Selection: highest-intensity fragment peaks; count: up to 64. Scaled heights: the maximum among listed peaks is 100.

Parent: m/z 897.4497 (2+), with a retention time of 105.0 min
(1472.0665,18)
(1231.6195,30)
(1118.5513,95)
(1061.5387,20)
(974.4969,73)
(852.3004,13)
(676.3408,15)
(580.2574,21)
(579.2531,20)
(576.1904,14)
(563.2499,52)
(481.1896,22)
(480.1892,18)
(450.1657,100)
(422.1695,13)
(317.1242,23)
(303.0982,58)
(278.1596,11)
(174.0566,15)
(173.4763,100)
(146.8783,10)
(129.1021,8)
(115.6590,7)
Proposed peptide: [Acetyl]-MEFLIGSPFSSPVGQR
Reliability: probable
Elemental formula: C81H124N20O24S | Mass error: +1.7 ppm | Backbone bonds with an ion: 7 of 15 | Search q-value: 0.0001
Peaks accounted for: [(974.4969, "y9"), (1061.5387, "y10"), (1118.5513, "y11"), (1231.6195, "y12"), (174.0566, "b1"), (303.0982, "b2"), (450.1657, "b3"), (563.2499, "b4"), (676.3408, "b5"), (422.1695, "a3")]

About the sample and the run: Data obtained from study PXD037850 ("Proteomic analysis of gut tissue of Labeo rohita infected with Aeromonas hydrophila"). Organism of origin: Labeo rohita. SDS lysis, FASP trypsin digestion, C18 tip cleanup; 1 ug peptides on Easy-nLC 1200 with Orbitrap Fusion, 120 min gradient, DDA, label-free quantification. Conditions of this sample: material: intestine tissue; treatment: vehicle (PBS injection); time: 48 hours post infection. The digesting enzyme was trypsin. Fragment spectra were generated by HCD and measured on Orbitrap Fusion.